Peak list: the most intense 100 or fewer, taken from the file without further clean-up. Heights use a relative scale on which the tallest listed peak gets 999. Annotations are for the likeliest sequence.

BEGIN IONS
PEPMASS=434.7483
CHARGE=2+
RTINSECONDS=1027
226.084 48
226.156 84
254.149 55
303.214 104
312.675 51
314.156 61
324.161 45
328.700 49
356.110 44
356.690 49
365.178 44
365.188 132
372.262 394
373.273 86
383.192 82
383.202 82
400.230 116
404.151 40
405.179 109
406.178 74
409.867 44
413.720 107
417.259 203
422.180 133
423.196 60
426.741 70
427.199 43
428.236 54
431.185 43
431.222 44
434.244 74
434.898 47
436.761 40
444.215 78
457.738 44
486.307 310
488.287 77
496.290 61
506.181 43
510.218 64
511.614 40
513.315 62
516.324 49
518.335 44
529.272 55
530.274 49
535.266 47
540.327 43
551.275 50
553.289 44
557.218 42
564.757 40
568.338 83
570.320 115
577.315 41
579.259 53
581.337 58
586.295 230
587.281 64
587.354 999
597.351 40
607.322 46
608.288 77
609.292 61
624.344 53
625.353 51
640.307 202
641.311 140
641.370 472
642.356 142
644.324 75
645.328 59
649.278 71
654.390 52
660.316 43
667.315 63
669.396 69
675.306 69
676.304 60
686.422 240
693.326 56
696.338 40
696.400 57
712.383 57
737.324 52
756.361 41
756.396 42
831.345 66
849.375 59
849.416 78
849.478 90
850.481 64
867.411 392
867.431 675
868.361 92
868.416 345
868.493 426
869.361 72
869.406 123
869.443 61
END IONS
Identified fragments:
mz,ion
372.262,y3
486.307,y4
587.354,y5
686.422,y6
383.192,b4
669.396,y6-NH3
254.149,a3
868.493,p
Putative peptide: (-17.03)-QAVTNPKK (95%)
Chemical formula: C38H65N11O12; Calculated mass: 867.4814 Da; Mass error: +0.7 ppm; Explained intensity: 24%; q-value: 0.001; Observed mass: 867.482 Da; Order taken from the database: Q1-A2, P6-K8

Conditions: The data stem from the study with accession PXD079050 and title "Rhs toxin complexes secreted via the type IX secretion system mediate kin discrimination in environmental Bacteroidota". Sample organism: Chryseobacterium nematophagum. Sample conditions: material: culture supernatant (secreted proteins); time: overnight culture; extract: TCA precipitation. The peptides come from proteins digested with trypsin. Note that the instrument was timsTOF HT.